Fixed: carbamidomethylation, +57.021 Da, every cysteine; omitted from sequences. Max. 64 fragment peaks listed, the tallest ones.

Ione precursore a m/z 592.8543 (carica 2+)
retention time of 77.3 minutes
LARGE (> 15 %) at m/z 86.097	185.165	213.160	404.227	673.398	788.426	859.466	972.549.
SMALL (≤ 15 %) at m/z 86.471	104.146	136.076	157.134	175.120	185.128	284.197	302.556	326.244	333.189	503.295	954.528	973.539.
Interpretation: LVLADGLVAASR, 0.99
Chemical formula: C52H93N15O16; Share of listed intensity explained: 96%; Bond coverage: 8 of 11; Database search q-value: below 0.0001; Precursor neutral mass: 1183.694 Da; Stretches of unproven order: L1-V2, G6-L7, A10-S11
Matched peaks:
y1	175.120
y3	333.189
y4	404.227
y5	503.295
y7	673.398
y8	788.426
y9	859.466
y10	972.549
b2	213.160
b3	326.244
y10-H2O	954.528
a2	185.165
internal-LA-CO	157.134
internal-LA	185.128
internal-VLA	284.197
immonium L/I	86.097

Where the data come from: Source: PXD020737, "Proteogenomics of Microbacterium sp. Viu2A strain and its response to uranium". The analysed material came from Microbacterium sp. Experimental condition: strain: Viu2A. The proteins underwent trypsin digestion. The data come from Q Exactive HF.